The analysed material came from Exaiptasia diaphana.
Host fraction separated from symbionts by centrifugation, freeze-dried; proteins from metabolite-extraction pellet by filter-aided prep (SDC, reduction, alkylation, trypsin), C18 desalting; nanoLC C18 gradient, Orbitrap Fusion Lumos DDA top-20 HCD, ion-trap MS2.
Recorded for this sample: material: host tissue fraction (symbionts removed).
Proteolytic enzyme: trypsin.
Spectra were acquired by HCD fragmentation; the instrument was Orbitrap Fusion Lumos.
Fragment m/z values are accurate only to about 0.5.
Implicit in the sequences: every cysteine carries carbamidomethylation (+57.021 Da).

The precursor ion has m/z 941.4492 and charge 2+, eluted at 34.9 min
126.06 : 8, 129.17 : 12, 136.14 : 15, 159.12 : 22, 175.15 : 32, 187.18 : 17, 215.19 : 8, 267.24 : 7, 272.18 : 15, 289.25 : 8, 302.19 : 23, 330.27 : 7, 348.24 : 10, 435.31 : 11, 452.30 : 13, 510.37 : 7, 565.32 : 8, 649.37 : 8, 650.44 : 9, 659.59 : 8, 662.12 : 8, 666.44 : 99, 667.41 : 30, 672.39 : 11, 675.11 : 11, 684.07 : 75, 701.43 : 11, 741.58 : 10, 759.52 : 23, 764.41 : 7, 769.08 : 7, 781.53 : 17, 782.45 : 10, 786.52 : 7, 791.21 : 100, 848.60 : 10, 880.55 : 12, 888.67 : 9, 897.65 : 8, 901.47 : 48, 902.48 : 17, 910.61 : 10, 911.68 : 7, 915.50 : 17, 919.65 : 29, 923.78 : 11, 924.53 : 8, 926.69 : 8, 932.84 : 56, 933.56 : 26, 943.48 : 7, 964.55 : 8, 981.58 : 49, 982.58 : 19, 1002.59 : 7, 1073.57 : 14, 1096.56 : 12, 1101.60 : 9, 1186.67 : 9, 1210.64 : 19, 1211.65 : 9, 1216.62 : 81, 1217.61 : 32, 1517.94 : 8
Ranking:
#1 SVDVDRNDTVDTLYNR (high, 99%)
Elemental formula: C77H124N24O31; Share of listed intensity explained: 78%; Backbone bonds with an ion: 14 of 15
Fragment annotation: y13++ = 791.21; y5 = 666.44; b11 = 1216.62; y11++ = 684.07; prec-H2O++ = 932.84; y8 = 981.58; b8 = 901.47; y1 = 175.15; b11 isotope = 1217.61; y5 isotope = 667.41; b3 = 302.19; a2 = 159.12; y8 isotope = 982.58; y10 = 1210.64; y6 = 781.53; b2 = 187.18; b8 isotope = 902.48; imm Y = 136.14; y2-NH3 = 272.18; a10 = 1073.57; y3 = 452.30; y9 = 1096.56; y7 = 880.55; y3-NH3 = 435.31; b6 = 672.39; y11-H2O++ = 675.11; y6 isotope = 782.45; y12++ = 741.58; y14++ = 848.60; y10 isotope = 1211.65; b10 = 1101.60; y2 = 289.25; y5-NH3 = 649.37; y8-NH3 = 964.55; y4 = 565.32; b12++ = 659.59; b7 = 786.52; b9 = 1002.59; y6-NH3 = 764.41